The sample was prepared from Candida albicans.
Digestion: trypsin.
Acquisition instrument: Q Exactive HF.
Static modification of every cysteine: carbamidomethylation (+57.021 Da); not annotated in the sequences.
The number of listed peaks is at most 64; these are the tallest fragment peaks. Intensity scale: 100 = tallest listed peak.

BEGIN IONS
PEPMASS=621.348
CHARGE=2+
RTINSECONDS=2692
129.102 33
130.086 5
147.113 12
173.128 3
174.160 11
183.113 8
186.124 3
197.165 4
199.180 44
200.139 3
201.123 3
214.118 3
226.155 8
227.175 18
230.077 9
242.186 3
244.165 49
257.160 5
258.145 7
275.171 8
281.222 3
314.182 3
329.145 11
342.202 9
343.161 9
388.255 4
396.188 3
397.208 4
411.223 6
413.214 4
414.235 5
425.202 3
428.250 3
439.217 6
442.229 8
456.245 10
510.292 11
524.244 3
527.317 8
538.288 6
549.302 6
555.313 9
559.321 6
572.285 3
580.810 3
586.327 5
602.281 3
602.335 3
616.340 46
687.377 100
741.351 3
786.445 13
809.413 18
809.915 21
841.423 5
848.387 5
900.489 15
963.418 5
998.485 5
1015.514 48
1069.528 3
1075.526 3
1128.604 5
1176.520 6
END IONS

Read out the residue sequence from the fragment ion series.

Converting the precursor at m/z 621.348 (2+) to neutral mass gives 1240.681 Da.

y ions, from the C-terminus, starting at water plus a proton (19.018):
y1 147.113: +128.095 = K
y2 275.171: +128.058 = Q
y3 388.255: +113.084 = L/I
y5 559.321: +171.066 = a gap (could be G + N, in either order)
y6 616.340: +57.019 = G
y7 687.377: +71.037 = A
y8 786.445: +99.068 = V
y9 900.489: +114.044 = N
y10 1015.514: +115.025 = D
y11 1128.604: +113.090 = L/I
What remains between the final y ion and the whole peptide (MH+)? 113.08 = L/I

b ions in order from the N-terminus, measured from a proton (1.007):
b2 227.175: +226.168 = a gap consistent with L/I + L/I
b3 342.202: +115.027 = D
b4 456.245: +114.043 = N
b5 555.313: +99.068 = V

Combined: LLDNVAG[gap 171.066]LQK. These steps give only the mass of each gap. L stands for leucine or isoleucine, which have the same mass.

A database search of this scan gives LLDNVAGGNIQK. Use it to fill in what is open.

171.066 Da is GN, whose residues add up to 171.064.
Calculated mass 1240.678 Da; observed 1240.681 Da.

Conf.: 99%
Marked peaks: 147.11: y1; 275.17: y2; 388.26: y3; 559.32: y5; 616.34: y6; 687.38: y7; 786.45: y8; 900.49: y9; 1015.51: y10; 1128.60: y11; 227.18: b2; 342.20: b3; 456.25: b4; 555.31: b5; 129.10: y1-H2O; 130.09: y1-NH3; 257.16: y2-H2O; 258.15: y2-NH3; 998.49: y10-NH3; 439.22: b4-NH3; 538.29: b5-NH3; 199.18: a2; 428.25: a4; 527.32: a5; 186.12: int NV-CO; 214.12: int NV; 230.08: int DN; 329.15: int DNV; 343.16: int LDN; 413.21: int GNIQ; 442.23: int LDNV